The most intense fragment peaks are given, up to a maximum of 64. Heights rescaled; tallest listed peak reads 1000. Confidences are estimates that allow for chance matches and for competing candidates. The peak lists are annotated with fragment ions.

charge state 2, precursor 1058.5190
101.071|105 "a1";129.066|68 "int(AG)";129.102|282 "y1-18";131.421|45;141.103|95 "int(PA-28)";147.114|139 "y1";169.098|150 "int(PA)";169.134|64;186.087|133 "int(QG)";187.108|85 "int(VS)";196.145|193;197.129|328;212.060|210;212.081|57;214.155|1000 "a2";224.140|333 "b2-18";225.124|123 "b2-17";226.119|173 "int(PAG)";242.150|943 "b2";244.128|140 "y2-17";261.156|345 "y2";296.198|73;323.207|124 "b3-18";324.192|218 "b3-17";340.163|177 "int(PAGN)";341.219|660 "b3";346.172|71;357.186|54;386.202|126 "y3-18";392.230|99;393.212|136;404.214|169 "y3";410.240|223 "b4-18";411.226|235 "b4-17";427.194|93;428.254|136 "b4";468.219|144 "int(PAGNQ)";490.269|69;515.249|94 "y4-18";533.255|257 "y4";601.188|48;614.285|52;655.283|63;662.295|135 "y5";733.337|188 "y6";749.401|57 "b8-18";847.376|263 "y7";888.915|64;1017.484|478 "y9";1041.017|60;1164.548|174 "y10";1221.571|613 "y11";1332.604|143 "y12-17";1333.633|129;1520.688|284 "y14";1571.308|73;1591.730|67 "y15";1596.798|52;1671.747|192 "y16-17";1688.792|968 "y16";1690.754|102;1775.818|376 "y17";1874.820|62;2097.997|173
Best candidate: QLVSPAGNQGFGLNAEEE(+14.02)NK
Probability correct: 90%
Chemical formula: C90H142N26O33 | Theoretical neutral mass: 2115.0233 Da | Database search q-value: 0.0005 | Species: Bacillus subtilis | Measured neutral mass: 2115.023 Da | Order not fixed by the main ion series: Q1-L2, G7-Q9, G12-L13

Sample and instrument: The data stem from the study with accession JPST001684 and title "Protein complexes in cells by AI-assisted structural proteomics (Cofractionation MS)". The biological material was derived from Bacillus subtilis subsp. subtilis str. 168. Sample conditions: strain: 168. Enzyme used for proteolysis: trypsin. The peptides were measured on Q Exactive.